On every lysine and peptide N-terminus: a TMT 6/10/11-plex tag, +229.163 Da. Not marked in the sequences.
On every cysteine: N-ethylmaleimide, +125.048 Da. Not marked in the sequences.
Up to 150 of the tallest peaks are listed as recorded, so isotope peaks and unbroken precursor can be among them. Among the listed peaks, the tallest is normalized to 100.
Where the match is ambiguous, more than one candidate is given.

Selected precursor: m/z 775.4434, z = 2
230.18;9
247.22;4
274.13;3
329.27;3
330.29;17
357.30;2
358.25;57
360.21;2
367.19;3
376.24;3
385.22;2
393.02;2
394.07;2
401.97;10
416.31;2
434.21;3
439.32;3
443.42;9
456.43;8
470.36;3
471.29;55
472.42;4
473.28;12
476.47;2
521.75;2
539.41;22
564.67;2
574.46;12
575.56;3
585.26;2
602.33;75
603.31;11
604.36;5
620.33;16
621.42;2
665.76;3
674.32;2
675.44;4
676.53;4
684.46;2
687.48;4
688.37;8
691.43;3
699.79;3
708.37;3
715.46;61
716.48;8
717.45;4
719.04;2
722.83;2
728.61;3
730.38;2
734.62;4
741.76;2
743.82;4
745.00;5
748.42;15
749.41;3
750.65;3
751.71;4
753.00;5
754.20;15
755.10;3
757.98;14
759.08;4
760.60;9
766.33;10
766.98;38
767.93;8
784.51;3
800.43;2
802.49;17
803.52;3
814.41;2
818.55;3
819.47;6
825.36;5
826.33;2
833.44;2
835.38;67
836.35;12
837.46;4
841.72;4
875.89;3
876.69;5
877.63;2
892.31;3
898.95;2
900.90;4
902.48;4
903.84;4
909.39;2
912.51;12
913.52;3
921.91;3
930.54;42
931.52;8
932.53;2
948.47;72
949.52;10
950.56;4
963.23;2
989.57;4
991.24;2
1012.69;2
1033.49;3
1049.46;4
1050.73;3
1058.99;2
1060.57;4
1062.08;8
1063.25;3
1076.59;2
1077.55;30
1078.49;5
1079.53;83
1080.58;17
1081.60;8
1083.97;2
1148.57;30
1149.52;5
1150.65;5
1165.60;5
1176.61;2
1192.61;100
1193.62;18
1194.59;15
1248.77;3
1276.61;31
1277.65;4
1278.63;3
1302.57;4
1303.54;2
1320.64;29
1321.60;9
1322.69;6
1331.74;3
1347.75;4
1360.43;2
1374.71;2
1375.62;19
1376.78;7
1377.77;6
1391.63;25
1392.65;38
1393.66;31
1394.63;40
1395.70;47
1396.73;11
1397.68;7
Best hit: QLMLSQFAQVR (secure)
Modifications: only the fixed ones
Chemical formula: C66[13C]4H117N18[15N]O18S
Theoretical neutral mass: 1548.8649 Da
Share of listed intensity explained: 58%
Cleavages seen: 10 of 10
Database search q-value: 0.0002
Observed mass: 1548.872 Da
Order not fixed by the main ion series: none
Peak identities: y10 at 1192.61, y9 at 1079.53, b3 at 602.33, y8 at 948.47, y7 at 835.38, b4 at 715.46, b1 at 358.25, b2 at 471.29, b6 at 930.54, b9 at 1276.61, b7 at 1077.55, b8 at 1148.57, b10 at 1375.62, y10 M+1 at 1193.62, b5 at 802.49, a1 at 330.29, y9 M+1 at 1080.58, y5 at 620.33, y6 at 748.42, y4 at 473.28, b6-18 at 912.51, y7 M+1 at 836.35, a3 at 574.46, y8 M+1 at 949.52, precursor-18^2 at 766.33, a2 at 443.42, b4 M+1 at 716.48, b10 M+1 at 1376.78, b8 M+1 at 1149.52, b7 M+1 at 1078.49, b9 M+1 at 1277.65, b7-17 at 1060.57, a4 at 687.48, b2 M+1 at 472.42, b5-18 at 784.51, y6 M+1 at 749.41, y2 at 274.13, b5 M+1 at 803.52, b3-17 at 585.26, y3-17 at 385.22, y5 M+1 at 621.42

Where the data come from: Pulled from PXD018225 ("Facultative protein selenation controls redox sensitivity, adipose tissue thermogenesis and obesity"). The sample analysed here came from Mus musculus. The study developed a mass spectrometric method to detect selenium incorporated into proteins in place of sulfur, focusing on thermogenic adipose tissue in mice. It examined facultative selenocysteine incorporation at cysteine sites such as UCP1 C253 and the effect of dietary selenium supplementation. Proteolytic enzyme: trypsin. Instrument: LTQ Orbitrap Velos, CID. Fragment tolerance: 0.5 m/z.